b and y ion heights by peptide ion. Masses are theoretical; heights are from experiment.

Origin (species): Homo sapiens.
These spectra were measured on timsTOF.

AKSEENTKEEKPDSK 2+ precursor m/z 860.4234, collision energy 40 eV
{446.22, 100} [y4]|{545.26, 85} [b5]|{574.32, 55} [y5]|{659.30, 92} [b6]|{760.35, 56} [b7]|{960.50, 74} [y8]|
{1017.48, 74} [b9]|{1061.55, 59} [y9]|{1175.59, 64} [y10]

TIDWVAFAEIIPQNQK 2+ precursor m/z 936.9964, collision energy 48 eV
{215.14, 19} [b2]|{330.17, 24} [b3]|{389.21, 27} [y3]|{516.25, 25} [b4]|{517.27, 17} [y4]|{614.33, 100} [y5]|
{615.31, 20} [b5]|{686.35, 27} [b6]|{727.41, 23} [y6]|{833.42, 10} [b7]|{840.49, 17} [y7]|{904.46, 13} [b8]|
{969.54, 13} [y8]|{1033.50, 22} [b9]|{1040.57, 21} [y9]|{1187.64, 18} [y10]|{1258.68, 17} [y11]|{1259.67, 6} [b11]|
{1357.75, 13} [y12]

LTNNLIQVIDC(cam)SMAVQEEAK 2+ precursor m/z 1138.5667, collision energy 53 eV
{556.31, 39} [b5]|{604.29, 39} [y5]|{669.39, 100} [b6]|{703.36, 70} [y6]|{774.40, 69} [y7]|{797.45, 43} [b7]|
{896.52, 8} [b8]|{992.47, 73} [y9]|{1009.60, 40} [b9]|{1380.61, 94} [y12]

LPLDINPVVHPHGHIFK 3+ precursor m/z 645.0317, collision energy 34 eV
{211.14, 16} [b2]|{294.18, 28} [y2]|{369.71, 27} [y6(2+)]|{407.27, 15} [y3]|{418.23, 15} [y7(2+)]|{439.26, 40} [b4]|
{486.76, 10} [y8(2+)]|{536.30, 21} [y9(2+)]|{544.32, 19} [y4]|{549.82, 44} [b10(2+)]|{552.34, 28} [b5]|{585.83, 24} [y10(2+)]|
{601.35, 41} [y5]|{634.36, 100} [y11(2+)]|{666.38, 21} [b6]|{691.38, 47} [y12(2+)]|{695.39, 15} [b13(2+)]|{738.40, 14} [y6]|
{747.92, 32} [y13(2+)]|{763.43, 2} [b7]|{763.91, 22} [b14(2+)]|{805.43, 49} [y14(2+)]|{820.46, 24} [b15(2+)]|{835.46, 61} [y7]|
{861.98, 50} [y15(2+)]|{862.50, 16} [b8]|{910.50, 20} [y16(2+)]|{961.57, 2} [b9]|{972.52, 24} [y8]|{1071.58, 12} [y9]|
{1098.63, 15} [b10]|{1170.65, 13} [y10]|{1267.71, 5} [y11]|{1381.75, 8} [y12]

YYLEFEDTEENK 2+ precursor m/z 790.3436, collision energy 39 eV
{327.13, 100} [b2]|{390.20, 63} [y3]|{440.22, 46} [b3]|{519.24, 36} [y4]|{569.26, 26} [b4]|{620.29, 52} [y5]|
{735.32, 32} [y6]|{864.36, 27} [y7]|{960.40, 6} [b7]|{1011.43, 21} [y8]|{1140.47, 35} [y9]|{1253.55, 41} [y10]|
{1416.62, 37} [y11]

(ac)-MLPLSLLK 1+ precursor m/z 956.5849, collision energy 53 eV
{260.20, 39} [y2]|{384.20, 11} [b3]|{460.31, 77} [y4]|{497.28, 84} [b4]|{584.31, 64} [b5]|{670.45, 100} [y6]|
{697.40, 47} [b6]|{783.53, 67} [y7]

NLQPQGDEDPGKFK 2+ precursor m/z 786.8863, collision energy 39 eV
{228.13, 16} [b2]|{356.19, 79} [b3]|{576.35, 90} [y5]|{691.38, 46} [y6]|{820.42, 76} [y7]|{882.40, 79} [b8]|
{935.45, 100} [y8]|{992.47, 10} [y9]|{997.42, 49} [b9]|{1120.53, 11} [y10]|{1151.50, 79} [b11]|{1217.58, 89} [y11]

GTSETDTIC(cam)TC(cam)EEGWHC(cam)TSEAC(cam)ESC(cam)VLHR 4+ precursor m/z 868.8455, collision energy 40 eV
{312.18, 31} [y2]|{425.26, 31} [y3]|{476.20, 33} [b5]|{524.33, 49} [y4]|{530.74, 48} [y8(2+)]|{566.26, 28} [y9(2+)]|
{591.23, 100} [b6]|{684.36, 70} [y5]|{692.27, 27} [b7]|{724.82, 50} [y12(2+)]|{771.39, 41} [y6]|{805.36, 34} [b8]|
{873.36, 11} [y14(2+)]|{900.44, 28} [y7]|{965.39, 36} [b9]|{966.40, 31} [y15(2+)]|{994.91, 32} [y16(2+)]|{1059.43, 37} [y17(2+)]|
{1060.47, 19} [y8]|{1123.95, 40} [y18(2+)]|{1131.50, 22} [y9]|{1203.97, 33} [y19(2+)]|{1334.51, 37} [y21(2+)]|{1347.58, 10} [y11]

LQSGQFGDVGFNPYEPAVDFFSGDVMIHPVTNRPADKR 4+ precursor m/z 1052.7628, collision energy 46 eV
{303.21, 32} [y2]|{329.18, 54} [b3]|{577.33, 100} [y10(2+)]|{586.33, 35} [y5]|{645.85, 67} [y11(2+)]|{661.33, 94} [b6]|
{718.35, 67} [b7]|{903.48, 72} [y16(2+)]|{932.45, 63} [b9]|{946.99, 63} [y17(2+)]|{989.47, 26} [b10]|{1020.53, 58} [y18(2+)]|
{1094.06, 76} [y19(2+)]|{1136.54, 28} [b11]|{1151.57, 49} [y20(2+)]|{1201.11, 57} [y21(2+)]|{1236.63, 59} [y22(2+)]|{1285.15, 50} [y23(2+)]

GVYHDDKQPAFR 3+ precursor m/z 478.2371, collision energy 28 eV
{322.19, 39} [y2]|{373.72, 55} [y6(2+)]|{393.22, 68} [y3]|{457.22, 13} [b4]|{490.28, 100} [y4]|{557.28, 64} [y9(2+)]|
{572.25, 39} [b5]|{618.34, 6} [y5]|{638.81, 35} [y10(2+)]|{687.27, 42} [b6]|{688.34, 38} [y11(2+)]|{746.43, 13} [y6]|
{815.37, 31} [b7]|{861.46, 42} [y7]|{976.48, 29} [y8]